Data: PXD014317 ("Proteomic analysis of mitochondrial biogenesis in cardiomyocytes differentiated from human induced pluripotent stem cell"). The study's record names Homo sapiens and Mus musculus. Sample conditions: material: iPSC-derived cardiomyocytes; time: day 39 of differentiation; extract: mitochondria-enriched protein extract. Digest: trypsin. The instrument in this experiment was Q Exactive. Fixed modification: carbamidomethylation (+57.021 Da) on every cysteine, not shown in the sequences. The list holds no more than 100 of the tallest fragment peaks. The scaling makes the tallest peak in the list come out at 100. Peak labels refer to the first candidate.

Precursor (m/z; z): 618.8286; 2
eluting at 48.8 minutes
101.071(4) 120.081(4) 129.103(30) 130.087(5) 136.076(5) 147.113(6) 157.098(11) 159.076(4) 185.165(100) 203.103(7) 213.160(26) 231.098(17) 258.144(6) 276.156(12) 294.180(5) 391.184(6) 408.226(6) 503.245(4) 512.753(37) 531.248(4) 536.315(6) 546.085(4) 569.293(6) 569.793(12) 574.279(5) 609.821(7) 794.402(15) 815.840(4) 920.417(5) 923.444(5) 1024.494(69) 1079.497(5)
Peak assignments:
mz,ion
147.113,y1 +K
294.180,y2 +F
408.226,y3 +N
536.315,y4 +K
794.402,y6 +EE
923.444,y7 +E
1024.494,y8 +T
512.753,y8²⁺
569.293,y9²⁺ +I
213.160,b2 +VI
129.103,y1-H2O
130.087,y1-NH3
185.165,a2
609.821,precursor-H2O²⁺
203.103,int. TE-CO
231.098,int. TE
258.144,int. EK
120.081,Imm-F
First choice: VITEEEKNFK
Confidence: 99%
Chemical formula: C55H89N13O19
Theoretical neutral mass: 1235.6398 Da
Intensity explained: 80%
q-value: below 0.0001
Observed mass: 1235.643 Da
Residues the ladder does not order: none